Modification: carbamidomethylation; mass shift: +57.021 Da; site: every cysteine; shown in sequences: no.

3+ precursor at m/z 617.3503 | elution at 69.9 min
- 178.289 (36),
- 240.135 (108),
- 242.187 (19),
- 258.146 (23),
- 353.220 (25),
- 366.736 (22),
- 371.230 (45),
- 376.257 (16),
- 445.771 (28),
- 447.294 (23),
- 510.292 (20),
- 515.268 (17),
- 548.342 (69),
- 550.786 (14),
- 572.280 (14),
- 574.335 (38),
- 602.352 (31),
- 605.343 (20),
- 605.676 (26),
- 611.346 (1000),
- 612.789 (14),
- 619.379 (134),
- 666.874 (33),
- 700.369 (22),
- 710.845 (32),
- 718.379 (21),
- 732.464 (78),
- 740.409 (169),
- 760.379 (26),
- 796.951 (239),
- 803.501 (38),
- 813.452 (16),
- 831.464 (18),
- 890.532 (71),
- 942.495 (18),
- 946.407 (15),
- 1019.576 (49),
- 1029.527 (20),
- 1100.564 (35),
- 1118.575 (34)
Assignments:
376.257: y3+ +TKK
447.294: y4+ +A
548.342: y5+ +T
619.379: y6+ +A
732.464: y7+ +L
366.736: y7++
803.501: y8+ +A
890.532: y9+ +S
445.771: y9++
1019.576: y10+ +E
510.292: y10++
602.352: y12++ +AL
666.874: y13++ +E
740.409: y14++ +F
796.951: y15++ +I
574.335: y16+++ +K
258.146: b2+ +EK
371.230: b3+ +I
718.379: b6+ +FEA
831.464: b7+ +L
1118.575: b10+ +ESA
240.135: b2-H2O+
353.220: b3-H2O+
700.369: b6-H2O+
813.452: b7-H2O+
942.495: b8-H2O+
1029.527: b9-H2O+
515.268: b9-H2O++
1100.564: b10-H2O+
550.786: b10-H2O++
611.346: parent-H2O+++
242.187: int(KI)
Top hit: EKIFEALESALATATKK
How sure: 99%
Molecular formula: C83H140N20O27
Precursor mass error: +5.1 ppm
Bonds covered: 14 of 16
Source protein: Transcription termination/antitermination protein NusA (nusA, P0AFF8)
Residues: 21-37
Observed mass: 1849.029 Da

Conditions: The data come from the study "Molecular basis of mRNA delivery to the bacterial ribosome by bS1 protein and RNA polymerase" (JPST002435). The analysed material came from Escherichia coli. Conditions of this sample: fraction: peptide SEC fraction 8. For digestion, trypsin was used. Measured on Orbitrap Fusion Lumos (HCD).